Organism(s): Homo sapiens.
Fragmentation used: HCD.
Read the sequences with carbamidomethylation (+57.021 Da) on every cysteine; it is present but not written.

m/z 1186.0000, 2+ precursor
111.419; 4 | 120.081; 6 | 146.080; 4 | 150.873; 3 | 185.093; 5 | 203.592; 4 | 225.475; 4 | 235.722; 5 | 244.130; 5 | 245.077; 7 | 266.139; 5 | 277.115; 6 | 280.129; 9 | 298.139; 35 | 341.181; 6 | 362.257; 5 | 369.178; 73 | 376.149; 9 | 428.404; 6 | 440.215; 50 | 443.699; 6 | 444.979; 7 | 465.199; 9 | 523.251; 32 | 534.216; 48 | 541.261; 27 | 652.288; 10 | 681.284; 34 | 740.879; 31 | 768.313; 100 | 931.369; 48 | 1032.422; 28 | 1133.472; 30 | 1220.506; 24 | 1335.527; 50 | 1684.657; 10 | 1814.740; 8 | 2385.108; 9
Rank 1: QSVAATEDSFDSTTYSFRDED (good, 90%)
Modified residues: none; Formula: C99H143N25O43; Share of listed intensity explained: 75%; From protein: E3 ubiquitin-protein ligase ZNRF4 (ZNRF4, Q8WWF5); Position in protein: 353-373; Observed mass: 2369.985 Da
Fragment annotation: F immonium 120.081; internal AAT 244.130; y2-H2O 245.077; b3-NH3 298.139; b4-NH3 369.178; b5-NH3 440.215; y4 534.216; b6-NH3 541.261; y5 681.284; y6 768.313; y7 931.369; y8 1032.422; y9 1133.472; y10 1220.506; y11 1335.527; y14 1684.657